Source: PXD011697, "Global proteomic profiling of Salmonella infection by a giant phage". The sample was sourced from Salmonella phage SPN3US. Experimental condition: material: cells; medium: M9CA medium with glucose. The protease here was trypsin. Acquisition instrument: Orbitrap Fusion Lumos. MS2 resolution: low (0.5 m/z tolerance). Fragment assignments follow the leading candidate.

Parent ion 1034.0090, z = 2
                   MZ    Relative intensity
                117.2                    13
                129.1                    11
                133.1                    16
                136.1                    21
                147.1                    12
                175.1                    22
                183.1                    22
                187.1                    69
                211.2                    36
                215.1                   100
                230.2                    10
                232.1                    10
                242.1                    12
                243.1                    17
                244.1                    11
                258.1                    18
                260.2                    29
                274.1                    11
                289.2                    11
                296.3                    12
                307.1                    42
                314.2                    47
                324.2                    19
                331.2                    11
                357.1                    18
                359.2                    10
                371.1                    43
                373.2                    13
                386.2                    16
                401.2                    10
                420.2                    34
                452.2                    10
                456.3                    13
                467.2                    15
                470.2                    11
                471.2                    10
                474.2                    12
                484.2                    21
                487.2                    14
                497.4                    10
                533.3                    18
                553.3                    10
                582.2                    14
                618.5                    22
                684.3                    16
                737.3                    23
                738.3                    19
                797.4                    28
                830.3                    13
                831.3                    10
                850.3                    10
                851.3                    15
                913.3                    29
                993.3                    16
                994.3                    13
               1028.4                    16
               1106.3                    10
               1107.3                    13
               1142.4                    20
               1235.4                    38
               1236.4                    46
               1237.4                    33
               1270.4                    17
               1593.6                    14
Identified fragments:
147.1  y1
307.1  y2
420.2  y3
533.3  y4
913.3  y7
1028.4  y8
1142.4  y9
1270.4  y10
1593.6  y13
215.1  b2
314.2  b3
474.2  b4
684.3  b6
797.4  b7
129.1  y1-H2O
296.3  b3-H2O
456.3  b4-H2O
553.3  b5-H2O
187.1  a2
136.1  immonium Y
Interpretation: TIVC[+57.0215]PLIQNDGC[+57.0215]YLLC[+57.0215]K [0.99]
PTMs: carbamidomethylation on C4, carbamidomethylation on C12 and carbamidomethylation on C16
Chemical formula: C89H147N23O27S3
Calculated mass: 2065.9999 Da
Cleavages seen: 12 of 16
Neutral mass: 2066.003 Da
Residues the ladder does not order: T1-I2, P5-L6, G11-Y13